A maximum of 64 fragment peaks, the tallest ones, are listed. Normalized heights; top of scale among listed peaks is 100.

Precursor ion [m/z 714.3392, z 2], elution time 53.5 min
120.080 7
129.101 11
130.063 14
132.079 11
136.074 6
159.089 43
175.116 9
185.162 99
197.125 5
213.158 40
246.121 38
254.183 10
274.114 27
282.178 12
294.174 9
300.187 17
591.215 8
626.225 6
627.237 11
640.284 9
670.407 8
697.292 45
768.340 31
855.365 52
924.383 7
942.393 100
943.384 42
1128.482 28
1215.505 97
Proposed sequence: VISWSSAGTC[+57.0215]GFR
Confidence: firm, 99%
Mods: carbamidomethylation on C10
Elemental formula: C62H94N18O19S
Calculated monoisotopic mass: 1426.6663 Da
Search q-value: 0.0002
Protein match: Small ribosomal subunit protein uS11c (rps11, P56802)
Organism: Arabidopsis thaliana
Precursor neutral mass: 1426.664 Da
Residues the ladder does not order: V1-I2, T9-F12
Fragment ions: 175.12 is y1+, 640.28 is y5+, 697.29 is y6+, 768.34 is y7+, 855.37 is y8+, 942.39 is y9+, 1128.48 is y10+, 1215.51 is y11+, 213.16 is b2+, 300.19 is b3+, 924.38 is y9-H2O+, 282.18 is b3-H2O+, 185.16 is a2+, 246.12 is int. SW-CO, 274.11 is int. SW, 120.08 is imm. F, 159.09 is imm. W

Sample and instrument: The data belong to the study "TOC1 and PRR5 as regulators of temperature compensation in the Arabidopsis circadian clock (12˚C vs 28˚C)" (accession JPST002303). organism=Arabidopsis thaliana. Protease: trypsin. Instrument = Orbitrap Exploris 480; fragmentation = HCD.